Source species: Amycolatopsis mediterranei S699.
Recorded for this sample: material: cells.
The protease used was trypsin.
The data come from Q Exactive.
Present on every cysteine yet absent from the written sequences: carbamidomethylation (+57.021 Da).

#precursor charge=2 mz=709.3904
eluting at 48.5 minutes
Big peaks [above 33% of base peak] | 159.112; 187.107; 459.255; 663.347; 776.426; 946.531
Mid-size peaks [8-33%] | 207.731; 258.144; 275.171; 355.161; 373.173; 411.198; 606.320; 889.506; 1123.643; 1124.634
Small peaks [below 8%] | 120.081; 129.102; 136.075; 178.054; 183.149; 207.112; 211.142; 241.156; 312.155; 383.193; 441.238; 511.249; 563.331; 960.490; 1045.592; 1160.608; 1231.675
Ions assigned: y3 at 275.17, y5 at 459.26, y6 at 606.32, y7 at 663.35, y8 at 776.43, y9 at 889.51, y10 at 946.53, y11 at 1045.59, y13 at 1231.68, b2 at 187.11, b3 at 258.14, b4 at 373.17, y1-H2O at 129.10, y5-H2O at 441.24, b4-H2O at 355.16, b6-H2O at 511.25, a2 at 159.11, imm(F) at 120.08
Shortlist:
1. SVADVGLLGFPSAGK (prob. 0.99)
Modifications: none
Protein: GTPase Obg (obgE, A0A9R0P366)
Precursor neutral mass: 1416.766 Da